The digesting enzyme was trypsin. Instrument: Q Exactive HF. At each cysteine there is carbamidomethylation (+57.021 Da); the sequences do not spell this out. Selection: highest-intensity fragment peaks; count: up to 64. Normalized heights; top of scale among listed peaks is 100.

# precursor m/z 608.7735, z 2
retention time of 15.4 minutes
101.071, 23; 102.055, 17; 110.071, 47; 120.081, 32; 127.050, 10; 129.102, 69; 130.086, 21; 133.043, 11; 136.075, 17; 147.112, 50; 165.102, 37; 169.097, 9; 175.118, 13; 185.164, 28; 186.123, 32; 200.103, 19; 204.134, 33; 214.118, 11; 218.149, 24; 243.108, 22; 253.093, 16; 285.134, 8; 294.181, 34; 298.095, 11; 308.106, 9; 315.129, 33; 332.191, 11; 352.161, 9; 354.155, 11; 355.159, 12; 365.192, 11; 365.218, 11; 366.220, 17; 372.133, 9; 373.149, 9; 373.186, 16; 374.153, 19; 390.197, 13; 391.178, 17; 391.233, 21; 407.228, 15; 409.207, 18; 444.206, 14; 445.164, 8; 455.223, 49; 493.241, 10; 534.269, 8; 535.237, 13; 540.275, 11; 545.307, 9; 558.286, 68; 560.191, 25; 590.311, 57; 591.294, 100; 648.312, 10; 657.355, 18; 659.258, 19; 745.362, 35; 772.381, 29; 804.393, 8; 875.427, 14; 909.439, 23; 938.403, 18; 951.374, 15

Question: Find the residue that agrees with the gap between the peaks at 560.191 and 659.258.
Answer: Between the peaks lies a gap of 99.067, matching valine (V), for which the residue mass is 99.068.

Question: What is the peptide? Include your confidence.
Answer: FCHDVPAGEGK
Estimated confidence: 0.99

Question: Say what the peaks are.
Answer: [(102.055, "E immonium"), (110.071, "H immonium"), (120.081, "F immonium"), (129.102, "y1-H2O"), (130.086, "y1-NH3"), (133.043, "C(cam) immonium"), (147.112, "y1"), (186.123, "y2-H2O"), (204.134, "y2"), (308.106, "b2"), (315.129, "internal AGEG"), (352.161, "internal HDV"), (355.159, "internal PAGE"), (390.197, "y4"), (444.206, "y5-NH3"), (445.164, "b3"), (455.223, "y9 2+"), (535.237, "y10 2+"), (540.275, "y6-H2O"), (558.286, "y6"), (560.191, "b4"), (657.355, "y7"), (659.258, "b5"), (772.381, "y8"), (909.439, "y9")]

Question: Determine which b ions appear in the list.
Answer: b2, b3, b4 and b5.

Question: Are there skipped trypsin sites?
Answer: No, none.

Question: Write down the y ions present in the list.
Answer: y1, y2, y4, y6, y7, y8, y9 and y10.

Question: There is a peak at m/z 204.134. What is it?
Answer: The peak at m/z 204.134 is assigned to y2, which represents the last 2 residues (GK), charge 1+.